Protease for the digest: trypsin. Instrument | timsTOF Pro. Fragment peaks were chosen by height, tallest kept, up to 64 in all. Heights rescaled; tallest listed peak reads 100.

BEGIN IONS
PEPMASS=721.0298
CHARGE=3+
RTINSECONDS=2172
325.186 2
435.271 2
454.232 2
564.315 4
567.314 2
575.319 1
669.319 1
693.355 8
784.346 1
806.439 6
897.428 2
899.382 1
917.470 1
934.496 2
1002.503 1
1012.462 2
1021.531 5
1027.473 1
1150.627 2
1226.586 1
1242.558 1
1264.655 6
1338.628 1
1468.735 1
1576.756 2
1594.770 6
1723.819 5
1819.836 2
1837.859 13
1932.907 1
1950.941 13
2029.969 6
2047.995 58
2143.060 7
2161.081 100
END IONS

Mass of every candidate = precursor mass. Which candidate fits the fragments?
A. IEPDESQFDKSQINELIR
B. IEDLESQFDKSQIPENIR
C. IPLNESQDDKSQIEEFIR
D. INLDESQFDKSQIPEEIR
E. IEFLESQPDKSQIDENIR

Final answer: C, IPLNESQDDKSQIEEFIR.

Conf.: near certain, 99%
Assigned peaks:
325.186: internal PLN
435.271: y3
454.232: internal PLNE
564.315: y4
567.314: b5
575.319: y9++
669.319: b12-H2O++
693.355: y5
806.439: y6
897.428: b8
917.470: y7-NH3
934.496: y7
1012.462: b9
1021.531: y8
1264.655: y10
1338.628: b12-NH3
1468.735: b13
1576.756: y13-H2O
1594.770: y13
1723.819: y14
1819.836: y15-H2O
1837.859: y15
1932.907: y16-H2O
1950.941: y16
2029.969: y17-H2O
2047.995: y17
2161.081: prec